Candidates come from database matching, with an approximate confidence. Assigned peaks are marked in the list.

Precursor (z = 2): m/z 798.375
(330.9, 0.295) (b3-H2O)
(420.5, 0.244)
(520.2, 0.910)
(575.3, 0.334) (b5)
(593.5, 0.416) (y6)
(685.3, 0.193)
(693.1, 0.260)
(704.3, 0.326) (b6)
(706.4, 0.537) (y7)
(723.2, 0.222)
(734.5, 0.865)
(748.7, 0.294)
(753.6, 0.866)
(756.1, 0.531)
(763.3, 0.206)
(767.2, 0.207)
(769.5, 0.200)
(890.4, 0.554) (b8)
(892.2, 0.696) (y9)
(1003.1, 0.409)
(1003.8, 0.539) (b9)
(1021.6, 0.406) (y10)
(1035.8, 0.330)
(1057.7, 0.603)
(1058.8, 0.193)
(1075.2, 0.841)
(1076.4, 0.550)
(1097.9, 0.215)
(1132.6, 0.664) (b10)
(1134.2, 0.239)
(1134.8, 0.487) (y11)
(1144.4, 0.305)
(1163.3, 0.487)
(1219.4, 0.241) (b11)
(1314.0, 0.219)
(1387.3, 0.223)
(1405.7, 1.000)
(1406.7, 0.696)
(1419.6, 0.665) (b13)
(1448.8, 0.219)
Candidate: GQYILEGEIESAESA [very high, 99%]
Modified residues: none | Calculated monoisotopic mass: 1594.7362 Da | Share of listed intensity explained: 35% | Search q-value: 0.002 | Measured neutral mass: 1594.735 Da

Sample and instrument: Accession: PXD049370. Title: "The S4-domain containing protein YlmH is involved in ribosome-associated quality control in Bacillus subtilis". Sample origin: Bacillus subtilis subsp. subtilis str. 168. Recorded for this sample: strain: 168; material: cells; medium: LB; extract: anti-FLAG affinity pull-down, in-gel tryptic digest. The protease used was trypsin. The instrument used was Q Exactive Plus. Fragment masses are of low resolution, good to about 0.5 m/z.